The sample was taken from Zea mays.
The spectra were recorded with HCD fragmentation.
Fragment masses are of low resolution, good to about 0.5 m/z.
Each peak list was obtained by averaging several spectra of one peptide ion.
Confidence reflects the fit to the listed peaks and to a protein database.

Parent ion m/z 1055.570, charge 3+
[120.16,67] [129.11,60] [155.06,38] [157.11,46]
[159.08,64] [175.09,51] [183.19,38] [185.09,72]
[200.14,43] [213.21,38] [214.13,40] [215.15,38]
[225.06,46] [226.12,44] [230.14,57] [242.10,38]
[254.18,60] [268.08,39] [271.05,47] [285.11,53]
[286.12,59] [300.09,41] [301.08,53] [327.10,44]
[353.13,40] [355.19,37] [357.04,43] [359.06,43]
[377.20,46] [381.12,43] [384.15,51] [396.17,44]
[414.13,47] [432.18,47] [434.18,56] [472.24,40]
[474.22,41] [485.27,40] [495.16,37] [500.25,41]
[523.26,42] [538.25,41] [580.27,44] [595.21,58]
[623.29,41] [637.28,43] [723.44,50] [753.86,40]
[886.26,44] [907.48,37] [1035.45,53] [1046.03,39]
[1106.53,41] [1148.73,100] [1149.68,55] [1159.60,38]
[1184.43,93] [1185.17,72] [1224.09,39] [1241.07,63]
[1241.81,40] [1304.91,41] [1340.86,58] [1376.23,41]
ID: ALTQAAQLAGINVLSLIN[Deamidated]EHAGAALQYGIDK [low, 40%]; alternatively ALTQAAQLAGIN[Deamidated]VLSLINEHAGAALQYGIDK [very low, 35%]; alternatively ALTQAAQ[Deamidated]LAGINVLSLINEHAGAALQYGIDK [very low, 15%]
Fragment matches (first sequence):
[120.16,67][?] [129.11,60][?] [155.06,38][?] [157.11,46][a2]
[159.08,64][?] [175.09,51][?] [183.19,38][?] [185.09,72][b2]
[200.14,43][?] [213.21,38][?] [214.13,40][?] [215.15,38][?]
[225.06,46][?] [226.12,44][?] [230.14,57][?] [242.10,38][?]
[254.18,60][?] [268.08,39][b3-H2O] [271.05,47][?] [285.11,53][?]
[286.12,59][b3] [300.09,41][?] [301.08,53][?] [327.10,44][?]
[353.13,40][?] [355.19,37][?] [357.04,43][?] [359.06,43][?]
[377.20,46][?] [381.12,43][?] [384.15,51][?] [396.17,44][b4-H2O]
[414.13,47][b4] [432.18,47][y4] [434.18,56][?] [472.24,40][?]
[474.22,41][?] [485.27,40][b5] [495.16,37][?] [500.25,41][?]
[523.26,42][?] [538.25,41][b6-H2O] [580.27,44][?] [595.21,58][y5]
[623.29,41][?] [637.28,43][?] [723.44,50][y6] [753.86,40][?]
[886.26,44][?] [907.48,37][y8] [1035.45,53][y10] [1046.03,39][?]
[1106.53,41][y11] [1148.73,100][?] [1149.68,55][?] [1159.60,38][?]
[1184.43,93][y23++] [1185.17,72][?] [1224.09,39][?] [1241.07,63][y24++]
[1241.81,40][?] [1304.91,41][?] [1340.86,58][y26++] [1376.23,41][y27++]